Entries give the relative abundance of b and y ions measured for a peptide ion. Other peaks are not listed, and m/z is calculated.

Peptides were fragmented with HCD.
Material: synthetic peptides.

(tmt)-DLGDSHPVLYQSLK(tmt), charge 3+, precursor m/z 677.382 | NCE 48
345.197 440 b1
376.276 370 y1
427.714 120 b6++
458.281 130 b2
476.240 10 b7++
489.360 110 y2
515.303 140 b3
525.775 10 b8++
576.392 180 y3
630.330 999 b4
704.450 50 y4
717.362 490 b5
854.421 70 b6
867.514 40 y5
980.598 10 y6

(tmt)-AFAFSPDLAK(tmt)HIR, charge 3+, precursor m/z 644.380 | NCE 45
175.119 999 y1
288.203 160 y2
301.207 589 b1
425.262 150 y3
448.276 549 b2
483.824 200 y6++
519.313 699 b3
589.864 70 y8++
633.380 30 y9++
666.381 340 b4
753.413 250 b5
782.520 50 y4
853.557 50 y5
965.493 210 b7
1078.577 50 b8
1081.668 50 y7
1149.614 50 b9
1178.721 120 y8
1265.753 100 y9
1412.821 50 y10

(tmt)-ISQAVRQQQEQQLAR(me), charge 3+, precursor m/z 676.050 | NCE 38
189.135 999 y1
260.172 90 y2
343.254 250 b1
373.256 90 y3
430.286 110 b2
442.779 150 b6++
501.314 100 y4
558.345 240 b3
570.838 110 b8++
629.373 729 y5
634.867 140 b9++
699.389 400 b10++
728.450 210 b5
758.416 200 y6
763.418 310 b11++
827.447 370 b12++
842.448 210 y14++
883.989 200 b13++
886.474 160 y7
919.508 130 b14++
1014.533 110 y8
1142.591 150 y9

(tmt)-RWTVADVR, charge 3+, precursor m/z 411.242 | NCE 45
175.119 719 y1
193.639 90 b1++
274.187 999 y2
286.679 10 b2++
337.203 60 b3++
386.271 60 b1
386.737 30 b4++
389.214 30 y3
422.256 20 b5++
460.251 40 y4
479.769 30 b6++
559.320 30 y5
660.367 30 y6
673.398 30 b3
772.467 10 b4

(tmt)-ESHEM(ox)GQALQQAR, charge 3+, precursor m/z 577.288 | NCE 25
175.119 135 y1
246.156 108 y2
292.156 297 b3++
356.677 783 b4++
359.213 81 b1
374.215 189 y3
407.730 27 y7++
430.195 945 b5++
436.241 27 y8++
446.245 54 b2
458.705 378 b6++
502.273 486 y4
509.759 135 y9++
522.734 999 b7++
558.253 918 b8++
574.280 189 y10++
583.304 594 b3
614.795 297 b9++
615.357 540 y5
678.824 216 b10++
686.394 837 y6
712.346 189 b4
742.854 108 b11++
778.372 108 b12++
814.453 189 y7
871.474 675 y8
916.403 54 b6
1018.510 243 y9
1147.552 27 y10

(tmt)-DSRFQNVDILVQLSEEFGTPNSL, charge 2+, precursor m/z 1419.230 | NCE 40
132.102 14 y1
219.134 111 y2
333.177 125 y3
345.197 458 b1
430.230 901 y4
432.229 55 b2
531.277 97 y5
588.330 125 b3
735.399 69 b4
758.920 569 b11++
822.949 721 b12++
863.457 55 b5
879.491 194 b13++
923.007 69 b14++
977.500 97 b6
987.528 83 b15++
1052.050 139 b16++
1076.569 55 b7
1125.584 28 b17++
1191.596 999 b8
1304.680 111 b9
1417.764 222 b10
1516.832 153 b11
1644.891 69 b12

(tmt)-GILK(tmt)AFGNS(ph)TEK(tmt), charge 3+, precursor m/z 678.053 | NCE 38
287.192 260 b1
376.276 999 y1
400.276 390 b2
435.812 430 b4++
471.331 500 b5++
505.318 250 y2
513.360 240 b3
544.865 629 b6++
573.376 360 b7++
606.366 549 y3
630.397 759 b8++
941.655 80 b5

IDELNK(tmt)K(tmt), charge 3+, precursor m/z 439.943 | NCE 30
229.118 170 b2
358.161 90 b3
367.270 80 y2++
376.276 260 y1
424.292 450 y3++
480.834 340 y4++
545.355 639 y5++
602.869 999 y6++

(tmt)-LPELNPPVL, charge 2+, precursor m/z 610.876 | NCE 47
231.170 120 y2
328.223 240 y3
343.254 999 b1
425.276 340 y4
440.307 50 b2
569.350 789 b3
682.434 320 b4
796.477 320 b5

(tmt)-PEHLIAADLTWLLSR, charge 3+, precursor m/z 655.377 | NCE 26
175.119 40 y1
262.151 140 y2
297.166 280 b3++
337.703 20 y5++
353.708 979 b4++
375.235 160 y3
388.227 30 y6++
410.250 699 b5++
444.769 10 y7++
445.768 789 b6++
456.266 30 b2
481.287 270 b7++
488.319 190 y4
538.801 999 b8++
593.324 350 b3
595.343 260 b9++
629.861 20 y11++
645.866 290 b10++
674.398 350 y5
706.409 230 b4
738.906 40 b11++
775.446 410 y6
795.448 60 b12++
819.493 50 b5
851.990 50 b13++
888.530 140 y7
890.530 30 b6
895.506 10 b14++
1003.557 220 y8
1074.594 220 y9
1076.594 40 b8
1145.631 320 y10
1189.678 10 b9
1258.715 70 y11

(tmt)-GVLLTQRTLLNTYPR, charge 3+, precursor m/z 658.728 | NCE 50
175.119 500 y1
272.172 300 y2
287.192 450 b1
386.260 999 b2
435.235 70 y3
499.344 979 b3
536.283 50 y4
549.845 60 b8++
606.387 100 b9++
612.428 370 b4
650.326 100 y5
662.929 20 b10++
713.476 130 b5
719.951 40 b11++
763.410 90 y6
841.534 70 b6
876.494 70 y7
900.533 30 b14++
977.541 80 y8

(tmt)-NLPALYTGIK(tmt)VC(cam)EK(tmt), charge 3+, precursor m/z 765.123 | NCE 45
344.213 999 b1
376.276 230 y1
457.297 350 b2
505.318 60 y2
554.350 50 b3
561.341 20 y5++
625.387 200 b4
665.349 160 y3
696.918 10 y8++
738.471 120 b5
764.417 130 y4
765.476 110 b10++
778.450 10 y9++
834.992 10 y10++
901.534 50 b6
919.036 20 y12++
1002.582 20 b7
1059.604 40 b8
1121.675 40 y5
1172.688 30 b9
1291.781 30 y7
1392.828 20 y8